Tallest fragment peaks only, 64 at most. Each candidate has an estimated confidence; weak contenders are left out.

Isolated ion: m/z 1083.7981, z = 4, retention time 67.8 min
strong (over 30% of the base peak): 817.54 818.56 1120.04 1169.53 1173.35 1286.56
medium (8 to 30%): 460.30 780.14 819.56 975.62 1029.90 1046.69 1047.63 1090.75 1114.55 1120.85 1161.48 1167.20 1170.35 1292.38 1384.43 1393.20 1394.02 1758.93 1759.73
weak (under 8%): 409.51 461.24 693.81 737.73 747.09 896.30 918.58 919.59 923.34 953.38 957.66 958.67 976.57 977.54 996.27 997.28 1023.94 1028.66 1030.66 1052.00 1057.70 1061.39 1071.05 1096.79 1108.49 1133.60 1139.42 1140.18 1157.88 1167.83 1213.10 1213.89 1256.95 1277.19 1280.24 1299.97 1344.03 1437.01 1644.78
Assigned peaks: 460.30 y4, 817.54 y7, 409.51 y7++, 918.58 y8, 975.62 y9, 1046.69 y10, 896.30 b11++, 953.38 b12++, 1120.04 b15++, 1169.53 b16++, 1299.97 b19++, 957.66 y9-H2O, 1028.66 y10-H2O, 461.24 y4 iso1, 818.56 y7 iso1, 958.67 y9-H2O iso1, 976.57 y9 iso1, 1047.63 y10 iso1
First choice: (+304.21)-K(+304.21)TSTEC(+57.02)ASSTENSFVVSSSSVSNTTVAGTPPYPTSR - very likely, 90%
Error: +6.3 ppm
Backbone bonds with an ion: 10 of 35
Species: Homo sapiens
Observed mass: 4331.163 Da
Stretches of unproven order: K1-E11, S13-V15, S20-V26, P30-Y32, P33-R36

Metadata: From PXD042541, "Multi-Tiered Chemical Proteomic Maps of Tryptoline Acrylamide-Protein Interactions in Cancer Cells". The material is from Homo sapiens. Conditions of this sample: strain: Ramos; material: cells. Enzyme used for proteolysis: trypsin. Dissociation method: CID. Fragment m/z values are accurate only to about 0.5.